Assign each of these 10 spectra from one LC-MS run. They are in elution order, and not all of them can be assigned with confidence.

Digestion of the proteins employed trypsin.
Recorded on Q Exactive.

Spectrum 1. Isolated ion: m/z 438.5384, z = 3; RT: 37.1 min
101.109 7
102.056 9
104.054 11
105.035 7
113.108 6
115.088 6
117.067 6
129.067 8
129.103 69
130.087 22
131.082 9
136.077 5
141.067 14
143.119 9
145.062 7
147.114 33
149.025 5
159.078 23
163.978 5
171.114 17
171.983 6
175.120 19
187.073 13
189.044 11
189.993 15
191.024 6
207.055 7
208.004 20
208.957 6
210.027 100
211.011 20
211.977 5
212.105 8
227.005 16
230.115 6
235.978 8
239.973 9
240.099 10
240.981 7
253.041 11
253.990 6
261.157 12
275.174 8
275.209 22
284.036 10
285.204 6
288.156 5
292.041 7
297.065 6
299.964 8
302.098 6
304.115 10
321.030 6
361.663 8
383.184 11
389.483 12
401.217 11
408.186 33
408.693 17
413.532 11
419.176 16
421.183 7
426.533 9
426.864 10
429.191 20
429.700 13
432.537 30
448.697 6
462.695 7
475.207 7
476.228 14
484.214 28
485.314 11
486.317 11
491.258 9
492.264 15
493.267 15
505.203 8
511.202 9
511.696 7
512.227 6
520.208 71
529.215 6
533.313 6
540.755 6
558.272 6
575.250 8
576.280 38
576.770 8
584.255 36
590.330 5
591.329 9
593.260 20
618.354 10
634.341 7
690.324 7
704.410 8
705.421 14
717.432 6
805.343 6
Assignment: unidentified
Precursor neutral mass: 1312.593 Da

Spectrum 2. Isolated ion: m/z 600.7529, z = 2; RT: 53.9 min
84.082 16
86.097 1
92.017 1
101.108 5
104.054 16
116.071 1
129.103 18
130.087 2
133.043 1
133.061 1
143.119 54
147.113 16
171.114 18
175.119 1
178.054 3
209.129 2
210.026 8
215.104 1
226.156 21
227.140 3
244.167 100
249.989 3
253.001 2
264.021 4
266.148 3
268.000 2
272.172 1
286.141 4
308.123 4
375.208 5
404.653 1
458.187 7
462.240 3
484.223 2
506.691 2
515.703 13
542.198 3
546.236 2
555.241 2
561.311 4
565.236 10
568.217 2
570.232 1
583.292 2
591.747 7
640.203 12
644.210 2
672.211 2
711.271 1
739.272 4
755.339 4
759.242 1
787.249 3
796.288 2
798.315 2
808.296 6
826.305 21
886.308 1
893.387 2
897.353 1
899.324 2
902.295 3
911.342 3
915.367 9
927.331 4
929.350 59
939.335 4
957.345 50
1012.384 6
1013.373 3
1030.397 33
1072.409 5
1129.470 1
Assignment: AVDC[Carbamidomethyl]GDVSMPK plus a sodium ion in place of a proton (+21.982 Da), site not determined
Confidence: fairly confident, 90%
Precursor neutral mass: 1199.491 Da
Matched peaks:
147.113 → y1
244.167 → y2
375.208 → y3
462.240 → y4
561.311 → y5
755.339 → y7
915.367 → y8
458.187 → y8²⁺
1030.397 → y9
515.703 → y9²⁺
1129.470 → y10
565.236 → y10²⁺
171.114 → b2
286.141 → b3
640.203 → b6
739.272 → b7
826.305 → b8
957.345 → b9
129.103 → y1-H2O
130.087 → y1-NH3
226.156 → y2-H2O
227.140 → y2-NH3
897.353 → y8-H2O
1012.384 → y9-H2O
1013.373 → y9-NH3
808.296 → b8-H2O
939.335 → b9-H2O
143.119 → a2
798.315 → a8
929.350 → a9
591.747 → precursor-H2O²⁺
215.104 → internal-VD
84.082 → K-NH3 immonium
101.108 → K immonium
104.054 → M immonium
133.043 → C(cam) immonium

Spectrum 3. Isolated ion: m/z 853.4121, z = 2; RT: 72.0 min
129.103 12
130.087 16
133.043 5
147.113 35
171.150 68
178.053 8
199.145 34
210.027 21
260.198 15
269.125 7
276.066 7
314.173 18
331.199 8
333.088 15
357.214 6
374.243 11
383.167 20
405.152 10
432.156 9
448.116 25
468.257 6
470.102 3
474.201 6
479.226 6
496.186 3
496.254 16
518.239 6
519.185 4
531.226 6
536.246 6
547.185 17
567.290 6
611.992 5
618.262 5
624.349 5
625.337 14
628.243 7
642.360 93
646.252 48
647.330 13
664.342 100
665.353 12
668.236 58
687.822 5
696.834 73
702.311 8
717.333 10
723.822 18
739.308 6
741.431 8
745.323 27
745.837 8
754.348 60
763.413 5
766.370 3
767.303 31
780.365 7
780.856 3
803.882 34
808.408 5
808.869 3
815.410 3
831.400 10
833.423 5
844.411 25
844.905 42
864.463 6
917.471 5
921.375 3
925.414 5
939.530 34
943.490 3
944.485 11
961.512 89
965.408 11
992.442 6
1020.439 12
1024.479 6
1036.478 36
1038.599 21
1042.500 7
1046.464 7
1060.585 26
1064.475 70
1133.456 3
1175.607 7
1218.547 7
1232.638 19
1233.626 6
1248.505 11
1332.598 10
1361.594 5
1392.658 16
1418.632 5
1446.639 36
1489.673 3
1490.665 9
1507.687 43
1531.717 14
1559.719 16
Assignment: VVDC[Carbamidomethyl]GDVPTVPGNNIK, carrying a sodium ion in place of a proton (+21.982 Da) at an undetermined site
Confidence: fairly confident, 90%
Precursor neutral mass: 1704.810 Da
Matched peaks:
147.113 → y1
260.198 → y2
374.243 → y3
642.360 → y6
741.431 → y7
939.530 → y9
1038.599 → y10
1175.607 → y11
1232.638 → y12
1392.658 → y13
696.834 → y13²⁺
1507.687 → y14
754.348 → y14²⁺
803.882 → y15²⁺
199.145 → b2
314.173 → b3
474.201 → b4
531.226 → b5
668.236 → b6
767.303 → b7
965.408 → b9
1064.475 → b10
1218.547 → b12
1332.598 → b13
1446.639 → b14
1559.719 → b15
129.103 → y1-H2O
130.087 → y1-NH3
357.214 → y3-NH3
625.337 → y6-NH3
687.822 → y13-H2O²⁺
1489.673 → y14-H2O
1490.665 → y14-NH3
745.837 → y14-NH3²⁺
1046.464 → b10-H2O
171.150 → a2
739.308 → a7
1036.478 → a10
1418.632 → a14
1531.717 → a15
844.411 → precursor-H2O²⁺
844.905 → precursor-NH3²⁺
269.125 → internal-PGN
276.066 → internal-DC[Carbamidomethyl]
333.088 → internal-DC[Carbamidomethyl]G
383.167 → internal-PGNN
432.156 → internal-VDC[Carbamidomethyl]G
496.254 → internal-PGNNI
133.043 → C(cam) immonium

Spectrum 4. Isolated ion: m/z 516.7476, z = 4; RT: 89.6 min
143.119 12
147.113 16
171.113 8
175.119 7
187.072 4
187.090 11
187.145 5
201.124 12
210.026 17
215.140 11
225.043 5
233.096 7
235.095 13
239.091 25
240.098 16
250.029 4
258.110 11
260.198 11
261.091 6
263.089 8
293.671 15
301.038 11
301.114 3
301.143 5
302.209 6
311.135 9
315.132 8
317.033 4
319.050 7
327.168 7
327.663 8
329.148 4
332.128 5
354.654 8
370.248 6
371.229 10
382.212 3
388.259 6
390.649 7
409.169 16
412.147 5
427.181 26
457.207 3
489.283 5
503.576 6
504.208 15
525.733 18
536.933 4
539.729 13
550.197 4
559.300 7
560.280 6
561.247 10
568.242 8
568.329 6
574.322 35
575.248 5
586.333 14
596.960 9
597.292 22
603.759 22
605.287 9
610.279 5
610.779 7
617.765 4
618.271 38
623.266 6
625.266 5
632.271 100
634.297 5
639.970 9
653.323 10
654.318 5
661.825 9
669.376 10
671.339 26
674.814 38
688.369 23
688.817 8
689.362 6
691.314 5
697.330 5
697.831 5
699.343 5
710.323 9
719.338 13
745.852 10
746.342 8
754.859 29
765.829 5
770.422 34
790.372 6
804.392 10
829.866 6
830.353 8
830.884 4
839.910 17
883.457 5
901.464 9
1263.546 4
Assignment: no confident match
Precursor neutral mass: 2062.961 Da

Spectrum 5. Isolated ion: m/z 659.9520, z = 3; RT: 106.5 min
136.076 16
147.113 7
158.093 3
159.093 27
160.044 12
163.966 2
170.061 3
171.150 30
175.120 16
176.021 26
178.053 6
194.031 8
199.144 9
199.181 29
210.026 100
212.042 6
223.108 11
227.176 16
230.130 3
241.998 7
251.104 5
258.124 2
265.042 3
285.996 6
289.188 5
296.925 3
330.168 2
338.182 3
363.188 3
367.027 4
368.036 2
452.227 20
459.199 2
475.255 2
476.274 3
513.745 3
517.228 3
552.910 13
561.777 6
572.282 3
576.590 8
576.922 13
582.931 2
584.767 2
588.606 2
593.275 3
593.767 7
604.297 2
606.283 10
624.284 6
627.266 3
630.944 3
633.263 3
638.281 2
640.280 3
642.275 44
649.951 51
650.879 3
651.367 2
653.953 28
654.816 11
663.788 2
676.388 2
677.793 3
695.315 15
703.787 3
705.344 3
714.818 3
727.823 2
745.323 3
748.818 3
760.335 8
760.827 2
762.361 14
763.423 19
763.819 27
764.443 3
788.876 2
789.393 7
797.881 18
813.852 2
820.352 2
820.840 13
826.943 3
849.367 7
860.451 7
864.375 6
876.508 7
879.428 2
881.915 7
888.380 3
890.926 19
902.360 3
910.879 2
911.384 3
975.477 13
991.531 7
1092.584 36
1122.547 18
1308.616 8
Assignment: SYAHLFSPLGGDAGDNYR with a calcium ion in place of two protons (+37.947 Da); the site is not settled
Confidence: tentative, 40%
Precursor neutral mass: 1976.834 Da
Matched peaks:
175.120 → y1
338.182 → y2
452.227 → y3
624.284 → y5
695.315 → y6
703.787 → y13²⁺
760.335 → y14²⁺
552.910 → y15³⁺
864.375 → y16²⁺
576.590 → y16³⁺
630.944 → y17³⁺
251.104 → b2
459.199 → b4
572.282 → b5
642.275 → b12²⁺
677.793 → b13²⁺
763.819 → b15²⁺
820.840 → b16²⁺
902.360 → b17²⁺
158.093 → y1-NH3
820.352 → y15-NH3²⁺
633.263 → b12-H2O²⁺
223.108 → a2
653.953 → precursor-H2O³⁺
136.076 → Y immonium
576.922 → y16³⁺ iso1

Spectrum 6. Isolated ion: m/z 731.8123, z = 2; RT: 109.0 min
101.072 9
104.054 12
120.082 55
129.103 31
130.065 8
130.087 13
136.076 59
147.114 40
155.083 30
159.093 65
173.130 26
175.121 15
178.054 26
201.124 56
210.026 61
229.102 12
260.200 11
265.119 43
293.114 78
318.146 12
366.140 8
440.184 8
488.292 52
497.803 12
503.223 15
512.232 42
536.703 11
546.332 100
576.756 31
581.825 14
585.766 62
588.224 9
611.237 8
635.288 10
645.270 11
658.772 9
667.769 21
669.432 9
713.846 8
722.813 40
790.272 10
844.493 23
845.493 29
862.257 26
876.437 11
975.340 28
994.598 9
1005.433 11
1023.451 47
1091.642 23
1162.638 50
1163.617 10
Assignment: YEFPGDDIPMIK and a calcium ion in place of two protons (+37.947 Da), position not fixed by the fragments
Confidence: fairly confident, 90%
Precursor neutral mass: 1461.610 Da
Matched peaks:
147.114 → y1
260.200 → y2
488.292 → y4
1023.451 → y9
512.232 → y9²⁺
585.766 → y10²⁺
293.114 → b2
440.184 → b3
862.257 → b7
975.340 → b8
129.103 → y1-H2O
130.087 → y1-NH3
1005.433 → y9-H2O
503.223 → y9-H2O²⁺
576.756 → y10-H2O²⁺
265.119 → a2
722.813 → precursor-H2O²⁺
155.083 → internal-PG
229.102 → internal-PM
104.054 → M immonium
120.082 → F immonium
136.076 → Y immonium

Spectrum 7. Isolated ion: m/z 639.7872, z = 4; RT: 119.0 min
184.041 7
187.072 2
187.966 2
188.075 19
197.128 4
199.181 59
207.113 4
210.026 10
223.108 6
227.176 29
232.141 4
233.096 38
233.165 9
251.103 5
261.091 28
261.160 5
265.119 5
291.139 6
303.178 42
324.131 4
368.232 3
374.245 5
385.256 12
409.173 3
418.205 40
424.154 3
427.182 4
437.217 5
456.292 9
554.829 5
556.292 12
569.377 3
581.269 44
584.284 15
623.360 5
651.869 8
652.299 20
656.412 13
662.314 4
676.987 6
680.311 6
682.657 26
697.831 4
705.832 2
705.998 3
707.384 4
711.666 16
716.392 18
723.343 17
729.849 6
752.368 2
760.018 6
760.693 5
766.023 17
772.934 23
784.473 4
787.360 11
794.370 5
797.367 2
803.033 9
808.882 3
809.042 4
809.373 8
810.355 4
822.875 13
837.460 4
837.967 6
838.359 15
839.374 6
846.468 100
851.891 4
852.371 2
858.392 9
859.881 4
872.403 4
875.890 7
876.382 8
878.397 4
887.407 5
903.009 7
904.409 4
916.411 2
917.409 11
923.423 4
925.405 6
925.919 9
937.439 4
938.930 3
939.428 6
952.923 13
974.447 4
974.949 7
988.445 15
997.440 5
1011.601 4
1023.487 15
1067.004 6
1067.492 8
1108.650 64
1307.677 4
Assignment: MEYSPVVFEKLEEVDAAYDAGR with a calcium ion in place of two protons (+37.947 Da); the site is not settled
Confidence: fairly confident, 90%
Precursor neutral mass: 2555.120 Da
Matched peaks:
232.141 → y2
303.178 → y3
418.205 → y4
581.269 → y5
291.139 → y5²⁺
652.299 → y6
723.343 → y7
838.359 → y8
937.439 → y9
875.890 → y15²⁺
974.949 → y17²⁺
1023.487 → y18²⁺
682.657 → y18³⁺
1067.004 → y19²⁺
711.666 → y19³⁺
766.023 → y20³⁺
809.042 → y21³⁺
261.091 → b2
424.154 → b3
810.355 → b13²⁺
859.881 → b14²⁺
917.409 → b15²⁺
952.923 → b16²⁺
988.445 → b17²⁺
916.411 → y16-H2O²⁺
233.096 → a2
809.373 → y21³⁺ iso1

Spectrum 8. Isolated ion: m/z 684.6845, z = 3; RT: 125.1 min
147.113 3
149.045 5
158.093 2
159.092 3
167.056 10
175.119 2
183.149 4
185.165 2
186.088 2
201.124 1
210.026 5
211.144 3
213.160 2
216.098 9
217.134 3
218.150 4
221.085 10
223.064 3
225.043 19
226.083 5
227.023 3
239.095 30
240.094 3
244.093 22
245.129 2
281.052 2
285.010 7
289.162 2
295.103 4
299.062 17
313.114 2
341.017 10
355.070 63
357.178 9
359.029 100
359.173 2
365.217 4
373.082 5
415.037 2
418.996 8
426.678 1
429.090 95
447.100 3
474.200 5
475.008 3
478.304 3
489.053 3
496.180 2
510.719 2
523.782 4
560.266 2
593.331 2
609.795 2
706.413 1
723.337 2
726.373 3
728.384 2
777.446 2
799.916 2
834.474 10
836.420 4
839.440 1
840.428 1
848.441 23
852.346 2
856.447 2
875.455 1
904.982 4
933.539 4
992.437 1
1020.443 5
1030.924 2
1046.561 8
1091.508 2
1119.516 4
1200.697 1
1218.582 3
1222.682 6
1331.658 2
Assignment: NEIPFNDPAVVGALDIFAK and a sodium ion in place of a proton (+21.982 Da), position not fixed by the fragments
Confidence: fairly confident, 90%
Precursor neutral mass: 2051.032 Da
Matched peaks:
147.113 → y1
218.150 → y2
365.217 → y3
478.304 → y4
593.331 → y5
706.413 → y6
777.446 → y7
834.474 → y8
933.539 → y9
1200.697 → y12
726.373 → y14²⁺
799.916 → y15²⁺
848.441 → y16²⁺
904.982 → y17²⁺
244.093 → b2
357.178 → b3
852.346 → b7
1020.443 → b9
1119.516 → b10
1218.582 → b11
201.124 → y2-NH3
839.440 → y16-H2O²⁺
226.083 → b2-H2O
216.098 → a2
1091.508 → a10
359.173 → internal-PFN
496.180 → internal-PFND[Cation:Na]

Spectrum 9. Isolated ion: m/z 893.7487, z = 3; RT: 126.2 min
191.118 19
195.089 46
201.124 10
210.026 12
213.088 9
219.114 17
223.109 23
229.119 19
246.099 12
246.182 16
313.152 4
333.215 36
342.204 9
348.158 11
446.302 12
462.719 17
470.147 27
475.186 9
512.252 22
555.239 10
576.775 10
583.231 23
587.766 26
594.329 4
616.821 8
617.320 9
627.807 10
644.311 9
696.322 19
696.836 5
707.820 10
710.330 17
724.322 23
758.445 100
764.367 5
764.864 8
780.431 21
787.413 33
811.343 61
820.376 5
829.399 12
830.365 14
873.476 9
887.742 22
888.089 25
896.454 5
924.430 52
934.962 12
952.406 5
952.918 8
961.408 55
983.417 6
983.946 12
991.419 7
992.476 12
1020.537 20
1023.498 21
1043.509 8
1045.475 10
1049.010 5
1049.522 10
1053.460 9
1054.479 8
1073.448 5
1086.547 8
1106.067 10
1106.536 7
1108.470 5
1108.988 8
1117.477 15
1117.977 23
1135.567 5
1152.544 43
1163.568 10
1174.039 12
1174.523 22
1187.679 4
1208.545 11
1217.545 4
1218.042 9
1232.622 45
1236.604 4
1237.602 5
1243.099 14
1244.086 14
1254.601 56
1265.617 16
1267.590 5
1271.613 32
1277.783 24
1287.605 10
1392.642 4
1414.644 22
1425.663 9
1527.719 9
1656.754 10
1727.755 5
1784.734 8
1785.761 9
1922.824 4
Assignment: no confident match
Precursor neutral mass: 2678.224 Da

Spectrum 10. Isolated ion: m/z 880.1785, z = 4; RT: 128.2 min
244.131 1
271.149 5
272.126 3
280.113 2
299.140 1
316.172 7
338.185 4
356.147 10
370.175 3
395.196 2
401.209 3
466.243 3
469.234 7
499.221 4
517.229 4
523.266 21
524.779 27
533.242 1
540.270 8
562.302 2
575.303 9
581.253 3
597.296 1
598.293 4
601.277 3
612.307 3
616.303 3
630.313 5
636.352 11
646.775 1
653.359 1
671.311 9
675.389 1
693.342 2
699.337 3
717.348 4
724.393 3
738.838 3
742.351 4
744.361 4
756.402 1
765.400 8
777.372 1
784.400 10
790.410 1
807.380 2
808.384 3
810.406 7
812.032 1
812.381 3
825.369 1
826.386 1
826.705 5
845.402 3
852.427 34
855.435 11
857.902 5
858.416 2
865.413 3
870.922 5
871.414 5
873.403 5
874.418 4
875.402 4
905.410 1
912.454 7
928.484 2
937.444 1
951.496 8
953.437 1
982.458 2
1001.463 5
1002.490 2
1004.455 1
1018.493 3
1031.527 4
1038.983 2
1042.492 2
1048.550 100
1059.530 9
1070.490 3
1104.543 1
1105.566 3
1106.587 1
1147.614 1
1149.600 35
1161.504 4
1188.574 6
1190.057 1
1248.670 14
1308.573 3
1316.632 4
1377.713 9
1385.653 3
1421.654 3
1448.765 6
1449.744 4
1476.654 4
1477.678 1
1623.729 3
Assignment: AIM[Oxidation]PEELAGFEQC[Carbamidomethyl]FLSGTAAEVTPVSEIGQYR picked at isotope +1
Confidence: tentative, 60%
Alternative assignments: AIMP[Oxidation]EELAGFEQC[Carbamidomethyl]FLSGTAAEVTPVSEIGQYR picked at isotope +1, doubtful, 25%
The peaks do not settle the modification site.
Precursor neutral mass: 3516.685 Da (M+1 peak)
Matched peaks for the leading candidate:
338.185 → y2
466.243 → y3
523.266 → y4
636.352 → y5
765.400 → y6
852.427 → y7
951.496 → y8
1048.550 → y9
524.779 → y9²⁺
1149.600 → y10
575.303 → y10²⁺
1248.670 → y11
1377.713 → y12
1031.527 → y9-NH3
244.131 → internal-TAA
272.126 → internal-AAE
356.147 → internal-PEE
401.209 → internal-AEVT
469.234 → internal-PEEL
540.270 → internal-PEELA
597.296 → internal-PEELAG